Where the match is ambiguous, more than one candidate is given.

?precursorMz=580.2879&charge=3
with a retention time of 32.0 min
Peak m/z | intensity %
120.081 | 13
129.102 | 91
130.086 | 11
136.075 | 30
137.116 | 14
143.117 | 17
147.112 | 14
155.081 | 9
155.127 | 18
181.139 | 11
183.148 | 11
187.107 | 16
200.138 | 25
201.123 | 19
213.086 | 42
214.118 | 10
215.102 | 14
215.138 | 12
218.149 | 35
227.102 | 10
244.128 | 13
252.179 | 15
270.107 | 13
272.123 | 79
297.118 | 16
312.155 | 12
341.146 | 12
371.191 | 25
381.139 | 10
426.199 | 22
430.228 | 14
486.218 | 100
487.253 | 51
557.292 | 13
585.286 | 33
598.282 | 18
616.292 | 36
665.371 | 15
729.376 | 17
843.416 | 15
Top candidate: [+43.0058]-VDIDVPDVNIEGPDAK (prob. 0.99)
Matched intensity: 72%
From protein: Neuroblast differentiation-associated protein AHNAK (AHNAK, Q09666)
Species: Homo sapiens
Precursor neutral mass: 1737.842 Da
Marked peaks: y1 (147.112), y2 (218.149), y4 (430.228), y5 (487.253), y5²⁺ (244.128), y6 (616.292), y7 (729.376), y8 (843.416), b3 (371.191), b4 (486.218), b5 (585.286), y1-H2O (129.102), y1-NH3 (130.086), y2-H2O (200.138), y2-NH3 (201.123), y6-H2O (598.282), a5 (557.292), int(GP) (155.081), int(DV-CO) (187.107), int(PD) (213.086), int(VN) (214.118), int(DV) (215.102), int(GPD) (270.107), int(DVP) (312.155), int(GPDA) (341.146), int(PDVN) (426.199)

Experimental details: Organism: Homo sapiens. Conditions of this sample: material: primary proximal tubular epithelial cells; method: SILAC spike-in (heavy reference), Q Exactive. Fragment ions were generated by HCD.